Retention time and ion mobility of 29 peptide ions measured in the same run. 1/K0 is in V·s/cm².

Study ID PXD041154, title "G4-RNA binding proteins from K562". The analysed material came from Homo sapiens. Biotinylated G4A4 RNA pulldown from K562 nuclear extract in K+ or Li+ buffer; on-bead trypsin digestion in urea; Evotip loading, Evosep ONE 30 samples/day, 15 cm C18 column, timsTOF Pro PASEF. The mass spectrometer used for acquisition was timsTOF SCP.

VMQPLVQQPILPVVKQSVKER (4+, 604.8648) RT 26.5 min; 1/K0 = 0.895
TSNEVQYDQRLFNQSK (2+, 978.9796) RT 20.6 min; 1/K0 = 1.170
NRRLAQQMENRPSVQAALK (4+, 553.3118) RT 14.8 min; 1/K0 = 0.870
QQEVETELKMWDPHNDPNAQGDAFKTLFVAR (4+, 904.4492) RT 34.7 min; 1/K0 = 1.003
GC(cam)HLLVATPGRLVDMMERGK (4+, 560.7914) RT 29.2 min; 1/K0 = 0.828
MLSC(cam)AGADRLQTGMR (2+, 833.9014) RT 18.2 min; 1/K0 = 1.082
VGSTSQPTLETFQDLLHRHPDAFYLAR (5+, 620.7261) RT 36.1 min; 1/K0 = 0.883
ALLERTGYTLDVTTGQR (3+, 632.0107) RT 24.2 min; 1/K0 = 0.908
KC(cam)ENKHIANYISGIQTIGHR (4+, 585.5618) RT 19.0 min; 1/K0 = 0.862
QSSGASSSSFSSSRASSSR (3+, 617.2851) RT 8.7 min; 1/K0 = 0.897
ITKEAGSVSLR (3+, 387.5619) RT 11.9 min; 1/K0 = 0.754
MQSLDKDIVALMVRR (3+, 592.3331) RT 33.2 min; 1/K0 = 0.863
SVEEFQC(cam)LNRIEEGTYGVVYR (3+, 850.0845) RT 33.8 min; 1/K0 = 1.041
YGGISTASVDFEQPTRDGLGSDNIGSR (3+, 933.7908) RT 27.5 min; 1/K0 = 0.973
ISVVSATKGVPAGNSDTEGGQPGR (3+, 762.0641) RT 16.7 min; 1/K0 = 0.892
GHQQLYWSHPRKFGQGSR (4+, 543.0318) RT 13.4 min; 1/K0 = 0.790
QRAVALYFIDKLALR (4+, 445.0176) RT 34.9 min; 1/K0 = 0.755
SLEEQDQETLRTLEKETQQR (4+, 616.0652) RT 27.5 min; 1/K0 = 0.861
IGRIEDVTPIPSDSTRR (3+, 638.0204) RT 18.8 min; 1/K0 = 0.909
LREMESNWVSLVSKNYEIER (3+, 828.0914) RT 31.9 min; 1/K0 = 0.985
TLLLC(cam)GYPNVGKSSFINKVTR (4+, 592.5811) RT 28.7 min; 1/K0 = 0.887
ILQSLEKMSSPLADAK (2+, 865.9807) RT 26.2 min; 1/K0 = 1.124
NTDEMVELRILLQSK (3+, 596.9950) RT 36.1 min; 1/K0 = 0.891
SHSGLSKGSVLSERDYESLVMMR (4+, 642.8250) RT 26.4 min; 1/K0 = 0.929
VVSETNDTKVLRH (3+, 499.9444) RT 10.5 min; 1/K0 = 0.774
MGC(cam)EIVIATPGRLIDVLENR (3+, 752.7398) RT 41.1 min; 1/K0 = 0.920
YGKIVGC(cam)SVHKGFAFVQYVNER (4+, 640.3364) RT 25.8 min; 1/K0 = 0.910
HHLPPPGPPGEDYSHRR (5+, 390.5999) RT 9.9 min; 1/K0 = 0.698
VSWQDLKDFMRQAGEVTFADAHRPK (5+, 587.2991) RT 38.4 min; 1/K0 = 0.786